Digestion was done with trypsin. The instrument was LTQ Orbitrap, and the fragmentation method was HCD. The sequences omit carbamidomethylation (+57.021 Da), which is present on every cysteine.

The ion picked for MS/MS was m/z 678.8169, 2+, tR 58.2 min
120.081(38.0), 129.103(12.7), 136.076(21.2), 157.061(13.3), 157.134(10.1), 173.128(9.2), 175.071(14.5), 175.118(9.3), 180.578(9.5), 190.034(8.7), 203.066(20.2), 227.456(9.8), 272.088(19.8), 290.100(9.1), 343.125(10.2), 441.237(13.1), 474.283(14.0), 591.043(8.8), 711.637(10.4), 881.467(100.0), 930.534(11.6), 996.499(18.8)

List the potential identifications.
  SDSADPFYWLR, probability 0.99

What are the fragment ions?
175.12 y1 | 474.28 y3 | 881.47 y6 | 441.24 y6++ | 996.50 y7 | 203.07 b2 | 290.10 b3 | 272.09 b3-H2O | 343.13 b4-H2O | 175.07 a2 | 120.08 immonium F | 136.08 immonium Y

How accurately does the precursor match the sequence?
Taking 678.8146 as the calculated m/z, the error equals +3.4 ppm.